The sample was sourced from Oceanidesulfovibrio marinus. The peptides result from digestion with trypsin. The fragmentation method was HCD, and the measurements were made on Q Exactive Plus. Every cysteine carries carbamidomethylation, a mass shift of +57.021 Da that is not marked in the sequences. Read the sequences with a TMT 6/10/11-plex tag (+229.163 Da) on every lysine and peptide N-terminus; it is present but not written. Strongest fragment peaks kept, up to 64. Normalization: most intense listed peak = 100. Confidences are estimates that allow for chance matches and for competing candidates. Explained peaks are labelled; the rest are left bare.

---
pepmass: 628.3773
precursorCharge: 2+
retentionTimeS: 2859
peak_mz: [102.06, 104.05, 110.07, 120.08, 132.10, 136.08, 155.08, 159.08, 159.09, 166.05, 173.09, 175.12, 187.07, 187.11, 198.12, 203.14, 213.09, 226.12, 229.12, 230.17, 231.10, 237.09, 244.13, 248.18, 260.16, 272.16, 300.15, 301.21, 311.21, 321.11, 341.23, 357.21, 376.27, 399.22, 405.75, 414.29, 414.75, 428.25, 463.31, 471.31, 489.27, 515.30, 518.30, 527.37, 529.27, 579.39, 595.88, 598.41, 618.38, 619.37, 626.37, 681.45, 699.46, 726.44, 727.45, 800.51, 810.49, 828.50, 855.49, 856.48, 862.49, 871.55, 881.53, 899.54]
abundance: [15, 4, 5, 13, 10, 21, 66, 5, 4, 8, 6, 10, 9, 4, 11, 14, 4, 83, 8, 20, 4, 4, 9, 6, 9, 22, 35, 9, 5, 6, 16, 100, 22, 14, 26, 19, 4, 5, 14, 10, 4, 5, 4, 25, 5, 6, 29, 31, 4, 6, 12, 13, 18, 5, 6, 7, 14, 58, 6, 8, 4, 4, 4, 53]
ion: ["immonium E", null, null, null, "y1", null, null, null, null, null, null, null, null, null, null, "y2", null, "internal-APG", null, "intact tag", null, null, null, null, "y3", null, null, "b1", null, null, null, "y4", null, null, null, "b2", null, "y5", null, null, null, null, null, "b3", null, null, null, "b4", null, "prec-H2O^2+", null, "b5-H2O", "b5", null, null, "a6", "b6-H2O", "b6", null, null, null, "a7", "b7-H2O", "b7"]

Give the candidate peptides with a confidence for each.
ALLATEAPGAL, 99%

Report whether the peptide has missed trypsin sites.
Missed sites: 0.

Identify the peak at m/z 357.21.
Assignment for m/z 357.21: y4, i.e. the last 4 residues (PGAL), charge 1+.